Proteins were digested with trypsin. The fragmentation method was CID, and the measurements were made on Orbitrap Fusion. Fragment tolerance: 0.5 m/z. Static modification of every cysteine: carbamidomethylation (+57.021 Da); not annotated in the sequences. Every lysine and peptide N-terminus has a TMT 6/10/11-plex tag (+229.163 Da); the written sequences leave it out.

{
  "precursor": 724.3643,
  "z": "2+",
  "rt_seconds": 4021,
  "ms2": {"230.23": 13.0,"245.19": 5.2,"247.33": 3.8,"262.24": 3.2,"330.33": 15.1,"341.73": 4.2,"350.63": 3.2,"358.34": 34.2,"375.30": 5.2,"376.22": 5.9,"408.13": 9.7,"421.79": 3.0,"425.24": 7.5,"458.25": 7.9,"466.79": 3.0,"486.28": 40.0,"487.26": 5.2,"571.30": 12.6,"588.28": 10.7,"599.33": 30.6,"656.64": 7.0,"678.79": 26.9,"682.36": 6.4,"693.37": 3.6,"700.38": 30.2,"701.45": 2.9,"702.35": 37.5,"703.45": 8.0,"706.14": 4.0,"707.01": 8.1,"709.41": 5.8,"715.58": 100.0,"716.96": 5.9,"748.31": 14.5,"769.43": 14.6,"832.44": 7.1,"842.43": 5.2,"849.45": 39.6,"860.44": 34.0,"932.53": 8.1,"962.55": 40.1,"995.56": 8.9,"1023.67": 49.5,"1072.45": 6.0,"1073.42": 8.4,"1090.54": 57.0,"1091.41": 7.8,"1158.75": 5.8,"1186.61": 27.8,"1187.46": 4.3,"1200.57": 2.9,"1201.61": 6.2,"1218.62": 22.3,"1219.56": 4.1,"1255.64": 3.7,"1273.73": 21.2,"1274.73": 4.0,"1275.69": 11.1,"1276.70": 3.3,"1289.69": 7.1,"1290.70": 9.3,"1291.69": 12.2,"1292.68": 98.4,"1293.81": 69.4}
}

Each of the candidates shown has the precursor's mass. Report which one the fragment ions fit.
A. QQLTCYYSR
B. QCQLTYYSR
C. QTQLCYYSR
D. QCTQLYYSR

The answer is QQLTCYYSR, option A. b and y ions that find a matching peak: 15 for A, 9 for B, 11 for C and 10 for D.

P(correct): 99%
Marked peaks:
mz,ion
262.24,y2
425.24,y3
588.28,y4
748.31,y5
849.45,y6
962.55,y7
1090.54,y8
358.34,b1
486.28,b2
599.33,b3
700.38,b4
860.44,b5
1023.67,b6
1186.61,b7
1273.73,b8
245.19,y2-NH3
408.13,y3-NH3
1072.45,y8-H2O
1073.42,y8-NH3
682.36,b4-H2O
842.43,b5-H2O
1255.64,b8-H2O
330.33,a1
458.25,a2
995.56,a6
571.30,a3 or y4-NH3
715.58,precursor-H2O++
487.26,b2 M+1
701.45,b4 M+1
1091.41,y8 M+1
1187.46,b7 M+1
1274.73,b8 M+1